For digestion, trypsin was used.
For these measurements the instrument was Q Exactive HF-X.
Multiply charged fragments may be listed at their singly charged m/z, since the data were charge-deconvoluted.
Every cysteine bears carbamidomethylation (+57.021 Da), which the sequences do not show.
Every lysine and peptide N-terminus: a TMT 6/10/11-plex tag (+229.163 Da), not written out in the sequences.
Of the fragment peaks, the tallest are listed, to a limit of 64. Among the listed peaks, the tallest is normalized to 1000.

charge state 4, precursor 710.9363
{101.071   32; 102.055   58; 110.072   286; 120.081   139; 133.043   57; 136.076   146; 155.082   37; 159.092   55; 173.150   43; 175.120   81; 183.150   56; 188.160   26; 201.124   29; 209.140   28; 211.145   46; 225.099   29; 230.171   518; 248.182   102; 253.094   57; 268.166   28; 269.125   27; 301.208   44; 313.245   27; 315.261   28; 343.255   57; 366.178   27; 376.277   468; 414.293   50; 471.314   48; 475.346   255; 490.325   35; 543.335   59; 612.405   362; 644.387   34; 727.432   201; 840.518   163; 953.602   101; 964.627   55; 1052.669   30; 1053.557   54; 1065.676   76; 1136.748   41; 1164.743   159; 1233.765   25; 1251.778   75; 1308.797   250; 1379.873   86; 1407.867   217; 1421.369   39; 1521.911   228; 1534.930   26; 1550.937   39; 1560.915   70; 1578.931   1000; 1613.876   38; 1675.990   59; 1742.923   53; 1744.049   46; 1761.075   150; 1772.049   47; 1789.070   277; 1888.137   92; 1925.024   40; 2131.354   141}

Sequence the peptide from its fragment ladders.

The precursor at m/z 710.9363, charge 4+, has a neutral mass of 2839.716 Da.

y series (read from the C-terminus; start 19.018, water plus a proton):
y1 376.277: +357.259 = K(+229.16)
y2 475.346: +99.069 = V
y3 612.405: +137.059 = H
y4 727.432: +115.027 = D
y5 840.518: +113.086 = L/I
y6 953.602: +113.084 = L/I
y7 1052.669: +99.067 = V
From: last y ion; to: whole peptide (MH+); difference: 1788.05 = an unassigned stretch

For the b series, read from the N-terminus and start from a proton (1.007):
b1 343.255: +342.248 = L/I with the terminal +229.16
b ion 964.627: +621.372 = an unassigned stretch
b ion 1065.676: +101.049 = T
b ion 1164.743: +99.067 = V
b ion 1251.778: +87.035 = S
b ion 1308.797: +57.019 = G
b ion 1407.867: +99.070 = V
b ion 1521.911: +114.044 = N
b ion 1578.931: +57.020 = G
b ion 1675.990: +97.059 = P
b ion 1789.070: +113.080 = L/I
b ion 1888.137: +99.067 = V

Partial sequence: L[621.372 Da]TVSGVNGPLVLLDHVK. L = Leu or Ile.

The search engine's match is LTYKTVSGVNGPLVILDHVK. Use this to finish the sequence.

- TYK[+229.1629]: calculated 621.369, observed 621.372
Total: 2839.714 Da calculated, 2839.716 Da from the precursor.

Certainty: high, 99%
Matched peaks:
110.072,Imm-H
136.076,Imm-Y
155.082,int. GP
183.150,int. PL-CO
201.124,int. TV
211.145,int. PL
225.099,int. DH-CO
230.171,whole tag
253.094,int. DH
268.166,int. GPL
269.125,int. NGP
315.261,a1
343.255,b1
366.178,int. LDH
376.277,y1
475.346,y2
612.405,y3
727.432,y4
840.518,y5
953.602,y6
964.627,b4
1052.669,y7
1065.676,b5
1136.748,a6
1164.743,b6
1233.765,b7-H2O
1251.778,b7
1308.797,b8
1379.873,a9
1407.867,b9
1521.911,b10
1550.937,a11
1560.915,b11-H2O
1578.931,b11
1675.990,b12
1761.075,a13
1772.049,b13-NH3
1789.070,b13
1888.137,b14